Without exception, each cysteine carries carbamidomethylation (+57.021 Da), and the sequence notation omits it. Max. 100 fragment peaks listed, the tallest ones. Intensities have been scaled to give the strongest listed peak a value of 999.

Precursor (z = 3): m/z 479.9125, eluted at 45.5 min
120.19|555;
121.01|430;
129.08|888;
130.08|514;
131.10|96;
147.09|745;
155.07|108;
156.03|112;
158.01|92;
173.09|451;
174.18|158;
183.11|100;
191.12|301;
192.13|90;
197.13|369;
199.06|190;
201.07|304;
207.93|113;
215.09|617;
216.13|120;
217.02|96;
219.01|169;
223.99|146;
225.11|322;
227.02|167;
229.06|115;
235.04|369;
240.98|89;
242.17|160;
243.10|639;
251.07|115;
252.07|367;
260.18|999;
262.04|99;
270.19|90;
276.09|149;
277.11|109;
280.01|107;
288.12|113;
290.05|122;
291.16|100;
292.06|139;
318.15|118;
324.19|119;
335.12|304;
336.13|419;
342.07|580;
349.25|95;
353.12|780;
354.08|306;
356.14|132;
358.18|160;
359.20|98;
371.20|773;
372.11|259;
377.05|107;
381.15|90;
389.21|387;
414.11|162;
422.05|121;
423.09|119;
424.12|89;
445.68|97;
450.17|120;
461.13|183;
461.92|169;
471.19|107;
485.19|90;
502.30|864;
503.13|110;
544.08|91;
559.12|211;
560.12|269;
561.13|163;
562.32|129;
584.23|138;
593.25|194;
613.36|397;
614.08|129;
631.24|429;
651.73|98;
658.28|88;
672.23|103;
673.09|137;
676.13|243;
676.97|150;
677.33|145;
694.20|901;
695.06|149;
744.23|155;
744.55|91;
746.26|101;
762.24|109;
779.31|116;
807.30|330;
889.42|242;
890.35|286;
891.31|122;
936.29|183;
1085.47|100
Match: TNHPEDLELELK
Reliability: 99%
Modified residues: none; Bonds covered: 8 of 11; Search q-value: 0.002; Observed mass: 1436.716 Da; Order not fixed by the main ion series: T1-H3, E5-D6
Labelled peaks:
| m/z | ion |
|---|---|
| 129.08 | y1-H2O |
| 147.09 | y1 |
| 199.06 | b2-NH3 |
| 242.17 | y2-H2O |
| 260.18 | y2 |
| 335.12 | b3-H2O |
| 336.13 | b3-NH3 |
| 353.12 | b3 |
| 389.21 | y3 |
| 450.17 | b4 |
| 502.30 | y4 |
| 503.13 | y4 isotope |
| 631.24 | y5 |
| 694.20 | b6 |
| 695.06 | b6 isotope |
| 807.30 | b7 |
| 936.29 | b8 |
| 1085.47 | y9 |

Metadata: The protease here was trypsin. Fragmentation method: HCD. Expect fragment mass errors of up to 0.5 m/z.